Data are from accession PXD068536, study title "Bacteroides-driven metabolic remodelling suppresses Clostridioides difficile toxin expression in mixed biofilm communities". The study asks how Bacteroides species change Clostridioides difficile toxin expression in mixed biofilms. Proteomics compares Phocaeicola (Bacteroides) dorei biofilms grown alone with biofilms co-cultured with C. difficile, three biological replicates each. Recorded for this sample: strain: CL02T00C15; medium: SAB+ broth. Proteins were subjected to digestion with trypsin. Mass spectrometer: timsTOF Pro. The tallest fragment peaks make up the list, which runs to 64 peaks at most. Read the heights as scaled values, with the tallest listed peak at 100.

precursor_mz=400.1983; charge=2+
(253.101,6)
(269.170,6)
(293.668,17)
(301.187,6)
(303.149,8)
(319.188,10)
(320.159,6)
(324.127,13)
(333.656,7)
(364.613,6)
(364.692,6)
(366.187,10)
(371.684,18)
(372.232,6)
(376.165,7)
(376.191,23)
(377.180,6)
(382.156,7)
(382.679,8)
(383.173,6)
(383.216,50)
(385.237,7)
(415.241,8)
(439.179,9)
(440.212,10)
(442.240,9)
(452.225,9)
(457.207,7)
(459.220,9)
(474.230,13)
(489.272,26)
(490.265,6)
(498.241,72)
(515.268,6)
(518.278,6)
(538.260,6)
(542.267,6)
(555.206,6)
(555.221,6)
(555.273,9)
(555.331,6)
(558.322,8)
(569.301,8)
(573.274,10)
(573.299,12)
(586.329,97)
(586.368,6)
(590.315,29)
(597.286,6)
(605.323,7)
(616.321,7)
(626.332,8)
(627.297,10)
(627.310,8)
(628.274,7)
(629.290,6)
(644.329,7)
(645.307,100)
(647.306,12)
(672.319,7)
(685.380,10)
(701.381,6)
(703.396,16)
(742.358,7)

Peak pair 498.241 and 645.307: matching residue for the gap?
The spacing comes out at 147.066. That corresponds to phenylalanine (F), residue mass 147.068.

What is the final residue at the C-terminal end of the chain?
R, that is, arginine.

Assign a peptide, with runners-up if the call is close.
  GPFDHAR	high, 95%

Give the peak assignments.
int DHA 324.13, y3-NH3 366.19, y6 2+ 371.68, y3 383.22, y4 498.24, y5-H2O 627.30, y5-NH3 628.27, y5 645.31, y6 742.36